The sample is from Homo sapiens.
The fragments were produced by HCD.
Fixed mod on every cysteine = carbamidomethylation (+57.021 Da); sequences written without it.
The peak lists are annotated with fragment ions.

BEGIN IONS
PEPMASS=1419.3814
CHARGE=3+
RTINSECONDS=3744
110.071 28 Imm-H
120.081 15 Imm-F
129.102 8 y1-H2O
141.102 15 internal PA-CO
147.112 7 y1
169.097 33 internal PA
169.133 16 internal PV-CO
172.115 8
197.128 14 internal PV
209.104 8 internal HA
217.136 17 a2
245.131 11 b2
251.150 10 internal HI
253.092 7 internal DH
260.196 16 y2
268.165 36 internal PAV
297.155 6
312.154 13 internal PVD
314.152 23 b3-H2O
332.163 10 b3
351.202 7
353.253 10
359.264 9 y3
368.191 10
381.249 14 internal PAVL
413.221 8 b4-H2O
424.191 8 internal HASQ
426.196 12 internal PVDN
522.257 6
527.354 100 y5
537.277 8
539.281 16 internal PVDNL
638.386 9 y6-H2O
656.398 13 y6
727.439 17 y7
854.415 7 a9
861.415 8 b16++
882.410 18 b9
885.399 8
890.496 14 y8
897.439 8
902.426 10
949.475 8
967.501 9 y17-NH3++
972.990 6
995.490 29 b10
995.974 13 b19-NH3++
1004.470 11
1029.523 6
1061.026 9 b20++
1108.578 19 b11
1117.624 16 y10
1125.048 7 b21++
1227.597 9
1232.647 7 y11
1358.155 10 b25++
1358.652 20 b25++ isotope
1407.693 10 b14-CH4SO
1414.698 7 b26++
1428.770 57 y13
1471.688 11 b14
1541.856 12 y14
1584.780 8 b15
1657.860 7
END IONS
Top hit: MLSVAGADHIITM(+15.99)DLHASQIQGFFDIPVDNLYAEPAVLK 0.99
Mods: oxidation on M13
Precursor mass error: -2.6 ppm
Intensity explained: 86%
Species: Homo sapiens
Neutral mass: 4255.122 Da